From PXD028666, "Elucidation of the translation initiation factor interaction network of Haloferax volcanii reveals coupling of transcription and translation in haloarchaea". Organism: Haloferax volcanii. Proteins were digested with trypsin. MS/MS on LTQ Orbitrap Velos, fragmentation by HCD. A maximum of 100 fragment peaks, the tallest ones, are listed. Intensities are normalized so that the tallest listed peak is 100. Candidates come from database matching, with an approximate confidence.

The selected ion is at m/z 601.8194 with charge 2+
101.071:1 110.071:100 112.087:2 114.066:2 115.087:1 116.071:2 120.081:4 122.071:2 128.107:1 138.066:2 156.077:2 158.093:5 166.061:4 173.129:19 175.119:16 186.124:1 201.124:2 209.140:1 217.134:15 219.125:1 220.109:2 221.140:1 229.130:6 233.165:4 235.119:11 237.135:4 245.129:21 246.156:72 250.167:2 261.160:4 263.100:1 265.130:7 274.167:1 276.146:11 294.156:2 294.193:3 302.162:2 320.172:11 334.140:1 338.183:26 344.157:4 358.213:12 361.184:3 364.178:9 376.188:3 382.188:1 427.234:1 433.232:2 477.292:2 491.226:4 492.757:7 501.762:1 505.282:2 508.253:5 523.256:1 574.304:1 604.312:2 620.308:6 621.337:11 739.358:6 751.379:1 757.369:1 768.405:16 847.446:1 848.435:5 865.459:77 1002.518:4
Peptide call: TVHPFLFDAR (0.99)
Mods: none | Molecular formula: C57H83N15O14 | Calculated mass: 1201.6244 Da | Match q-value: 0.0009 | Protein: NUDIX domain-containing protein (JK351_12485, A0A8T5C3S2) | Location: 83-92 | Species: Haloferax volcanii | Observed mass: 1201.624 Da | Termini: one end was not made by the enzyme
Assignments: immonium H (110.071), immonium R-NH3 (112.087), immonium F (120.081), y1-NH3 (158.093), a2 (173.129), y1 (175.119), b2 (201.124), int VH-CO (209.140), int PF-CO (217.134), y2-NH3 (229.130), int FL-CO (233.165), int HP (235.119), int VH (237.135), int PF (245.129), y2 (246.156), int FL (261.160), b3-H2O (320.172), int FDA (334.140), b3 (338.183), y3-NH3 (344.157), int PFL (358.213), y3 (361.184), int LFD (376.188), int HPF (382.188), y7^2 (433.232), y4-NH3 (491.226), y8-H2O^2 (492.757), y8^2 (501.762), int PFLF (505.282), y4 (508.253), int FLFD (523.256), y5-NH3 (604.312), int PFLFD (620.308), y5 (621.337), y6-NH3 (751.379), y6 (768.405), y7-H2O (847.446), y7-NH3 (848.435), y7 (865.459), y8 (1002.518)